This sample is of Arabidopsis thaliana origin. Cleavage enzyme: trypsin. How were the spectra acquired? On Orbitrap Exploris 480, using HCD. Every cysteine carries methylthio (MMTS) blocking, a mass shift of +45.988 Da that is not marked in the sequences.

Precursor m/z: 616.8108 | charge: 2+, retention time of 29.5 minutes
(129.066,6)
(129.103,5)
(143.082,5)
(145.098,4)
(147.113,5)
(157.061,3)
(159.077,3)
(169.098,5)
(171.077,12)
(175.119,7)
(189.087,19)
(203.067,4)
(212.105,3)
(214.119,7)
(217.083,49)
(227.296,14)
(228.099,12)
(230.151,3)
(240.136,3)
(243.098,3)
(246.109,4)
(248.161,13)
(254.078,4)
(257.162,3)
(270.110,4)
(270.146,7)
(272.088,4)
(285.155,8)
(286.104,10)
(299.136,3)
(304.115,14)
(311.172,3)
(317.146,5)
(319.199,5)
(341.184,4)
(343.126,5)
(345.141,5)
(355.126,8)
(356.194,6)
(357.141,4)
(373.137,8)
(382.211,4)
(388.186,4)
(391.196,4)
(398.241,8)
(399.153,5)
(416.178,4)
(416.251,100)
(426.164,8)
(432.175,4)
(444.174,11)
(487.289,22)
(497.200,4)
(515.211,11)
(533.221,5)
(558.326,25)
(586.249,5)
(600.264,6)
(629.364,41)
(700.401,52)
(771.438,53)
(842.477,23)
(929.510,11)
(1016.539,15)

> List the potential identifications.
* TDSSAAAAAAPATK | 0.99

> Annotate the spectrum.
129.103	y1-H2O
143.082	int. AA
147.113	y1
159.077	int. SA
169.098	int. AP
189.087	a2
203.067	int. DS
214.119	int. AAA
217.083	b2
228.099	int. SSA-H2O
230.151	y2-H2O
240.136	int. AAP
246.109	int. SSA
248.161	y2
270.146	int. PAT
285.155	int. AAAA
286.104	b3-H2O
304.115	b3
311.172	int. AAAP
317.146	int. SSAA
319.199	y3
341.184	int. APAT
373.137	b4-H2O
398.241	y4-H2O
416.251	y4
444.174	b5-H2O
487.289	y5
515.211	b6-H2O
533.221	b6
558.326	y6
586.249	b7-H2O
629.364	y7
700.401	y8
771.438	y9
842.477	y10
929.510	y11
1016.539	y12

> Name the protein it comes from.
Photosystem I reaction center subunit II-1, chloroplastic (psaD1, Q9S7H1), residues 48 to 61.

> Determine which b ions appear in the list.
b2, b3 and b6.